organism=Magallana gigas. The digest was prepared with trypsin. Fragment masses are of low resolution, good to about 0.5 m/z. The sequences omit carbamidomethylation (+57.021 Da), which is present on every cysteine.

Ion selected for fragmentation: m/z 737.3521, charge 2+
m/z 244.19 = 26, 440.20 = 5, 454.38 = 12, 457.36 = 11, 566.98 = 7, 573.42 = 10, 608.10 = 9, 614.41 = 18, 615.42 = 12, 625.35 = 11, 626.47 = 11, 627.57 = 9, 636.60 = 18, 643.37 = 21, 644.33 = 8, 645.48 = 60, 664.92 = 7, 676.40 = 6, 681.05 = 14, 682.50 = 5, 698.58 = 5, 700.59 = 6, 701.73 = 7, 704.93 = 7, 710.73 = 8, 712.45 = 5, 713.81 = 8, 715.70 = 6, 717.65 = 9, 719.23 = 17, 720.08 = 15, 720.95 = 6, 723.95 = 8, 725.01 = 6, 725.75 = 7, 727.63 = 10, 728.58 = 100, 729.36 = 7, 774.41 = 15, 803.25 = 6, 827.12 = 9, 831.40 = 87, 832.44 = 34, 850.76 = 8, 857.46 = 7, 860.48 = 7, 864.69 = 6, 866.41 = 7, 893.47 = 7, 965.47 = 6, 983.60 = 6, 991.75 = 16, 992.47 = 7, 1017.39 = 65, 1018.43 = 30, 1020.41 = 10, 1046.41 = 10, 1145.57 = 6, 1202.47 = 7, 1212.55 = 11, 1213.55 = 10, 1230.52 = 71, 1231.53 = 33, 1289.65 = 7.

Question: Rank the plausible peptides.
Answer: LASGQWGCCPIPK
Estimated confidence: confident, 99%

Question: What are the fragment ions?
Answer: 244.19 y2 or a3, 440.20 b5-NH3, 454.38 y4, 457.36 b5, 573.42 y9++, 614.41 y5, 625.35 b6-H2O, 643.37 b6, 644.33 b6 iso1, 645.48 y11++, 681.05 y12++, 682.50 b7-H2O, 728.58 p-H2O++, 774.41 y6, 831.40 y7, 832.44 y7 iso1, 860.48 b8, 992.47 a9, 1017.39 y8, 1018.43 y8 iso1, 1020.41 b9, 1145.57 y9, 1212.55 b11-H2O, 1230.52 b11, 1231.53 b11 iso1, 1289.65 y11